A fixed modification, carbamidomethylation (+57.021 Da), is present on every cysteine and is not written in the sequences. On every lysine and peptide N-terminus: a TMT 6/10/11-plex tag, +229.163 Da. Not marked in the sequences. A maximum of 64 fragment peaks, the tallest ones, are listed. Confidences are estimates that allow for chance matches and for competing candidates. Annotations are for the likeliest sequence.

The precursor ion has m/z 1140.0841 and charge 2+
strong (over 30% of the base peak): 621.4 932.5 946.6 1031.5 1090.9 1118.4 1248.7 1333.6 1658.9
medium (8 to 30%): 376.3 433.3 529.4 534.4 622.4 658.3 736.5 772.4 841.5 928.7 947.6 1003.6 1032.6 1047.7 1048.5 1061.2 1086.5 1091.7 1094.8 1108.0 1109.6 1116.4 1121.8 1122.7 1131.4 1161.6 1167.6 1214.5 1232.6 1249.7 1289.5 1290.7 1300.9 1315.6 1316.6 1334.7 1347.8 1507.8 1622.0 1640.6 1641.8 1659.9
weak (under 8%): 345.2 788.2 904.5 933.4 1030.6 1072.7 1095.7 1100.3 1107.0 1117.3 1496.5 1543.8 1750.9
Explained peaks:
| m/z | ion |
|---|---|
| 345.2 | b1 |
| 376.3 | y1 |
| 433.3 | y2 |
| 529.4 | b3 |
| 534.4 | y3 |
| 621.4 | y4 |
| 622.4 | y4 isotope |
| 658.3 | b4 |
| 736.5 | y5 |
| 772.4 | b5 |
| 904.5 | a6 |
| 932.5 | b6 |
| 933.4 | b6 isotope |
| 946.6 | y7 |
| 947.6 | y7 isotope |
| 1003.6 | a7 |
| 1030.6 | y8-NH3 |
| 1031.5 | b7 |
| 1032.6 | b7 isotope |
| 1047.7 | y8 |
| 1048.5 | y8 isotope |
| 1118.4 | b8 |
| 1131.4 | precursor-H2O++ |
| 1161.6 | y9 |
| 1214.5 | b9-H2O |
| 1232.6 | b9 |
| 1248.7 | y10 |
| 1249.7 | y10 isotope |
| 1315.6 | b10-H2O |
| 1333.6 | b10 |
| 1334.7 | b10 isotope |
| 1347.8 | y11 |
| 1507.8 | y12 |
| 1543.8 | b12 |
| 1622.0 | y13 |
| 1658.9 | b13 |
| 1659.9 | b13 isotope |
| 1750.9 | y14 |
Suggested sequence: DLAENCVSNTPIDSTGK
Conf.: almost certain, 99%
Modified residues: only the fixed ones
Formula: C89[13C]8H161N23[15N]2O35S
Calculated mass: 2278.1517 Da
Matched intensity: 76%
Cleavages seen: 14 of 16
Taxon: Homo sapiens

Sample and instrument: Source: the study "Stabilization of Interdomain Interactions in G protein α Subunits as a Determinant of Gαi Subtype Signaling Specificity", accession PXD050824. The sample comes from Homo sapiens. For digestion, trypsin was used. Data were collected with CID fragmentation on Orbitrap Fusion. Expect fragment mass errors of up to 0.5 m/z.